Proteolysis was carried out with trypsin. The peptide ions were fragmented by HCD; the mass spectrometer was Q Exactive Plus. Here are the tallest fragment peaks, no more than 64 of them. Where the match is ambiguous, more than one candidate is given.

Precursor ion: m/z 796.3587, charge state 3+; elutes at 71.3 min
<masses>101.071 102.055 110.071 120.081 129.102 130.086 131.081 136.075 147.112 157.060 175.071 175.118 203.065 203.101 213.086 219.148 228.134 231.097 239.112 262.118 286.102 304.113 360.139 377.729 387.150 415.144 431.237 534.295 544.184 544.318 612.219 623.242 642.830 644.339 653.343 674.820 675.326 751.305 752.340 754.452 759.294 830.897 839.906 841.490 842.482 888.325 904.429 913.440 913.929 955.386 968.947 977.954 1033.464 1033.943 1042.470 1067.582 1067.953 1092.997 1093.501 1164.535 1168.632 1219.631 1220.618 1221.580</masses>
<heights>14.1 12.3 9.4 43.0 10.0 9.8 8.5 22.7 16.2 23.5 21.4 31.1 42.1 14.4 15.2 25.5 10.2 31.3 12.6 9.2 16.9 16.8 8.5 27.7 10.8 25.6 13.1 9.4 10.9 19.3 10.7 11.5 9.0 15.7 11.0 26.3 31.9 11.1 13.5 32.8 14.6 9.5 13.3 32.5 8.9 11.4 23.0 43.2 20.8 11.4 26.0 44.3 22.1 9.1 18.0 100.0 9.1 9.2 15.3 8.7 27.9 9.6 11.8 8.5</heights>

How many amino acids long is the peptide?
It has 21 residues.

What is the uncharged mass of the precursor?
The calculation (m/z − 1.00728) × 3 returns 2386.054 Da.

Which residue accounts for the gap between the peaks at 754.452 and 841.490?
That is a gap of 87.038, so it matches serine (S) (residue mass 87.032).

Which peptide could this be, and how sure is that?
* SDTEEFDEEHTPESPLINAAR - 99%

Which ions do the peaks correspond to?
175.118  y(1) +R
431.237  y(4) +NAA
544.318  y(5) +I
754.452  y(7) +PL
377.729  y(7)++
841.490  y(8) +S
1067.582  y(10) +PE
534.295  y(10)++
1168.632  y(11) +T
653.343  y(12)++ +H
839.906  y(15)++ +DEE
913.440  y(16)++ +F
977.954  y(17)++ +E
1042.470  y(18)++ +E
1092.997  y(19)++ +T
203.065  b(2) +SD
304.113  b(3) +T
644.339  y(12)-H2O++
830.897  y(15)-H2O++
904.429  y(16)-H2O++
968.947  y(17)-H2O++
1033.464  y(18)-H2O++
286.102  b(3)-H2O
415.144  b(4)-H2O
544.184  b(5)-H2O
175.071  a(2)
203.101  int TE-CO
213.086  int TE-H2O
228.134  int IN
231.097  int TE
239.112  int HT
360.139  int TEE
102.055  immonium E
110.071  immonium H
120.081  immonium F
1093.501  y(19)++ isotope

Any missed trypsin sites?
None present.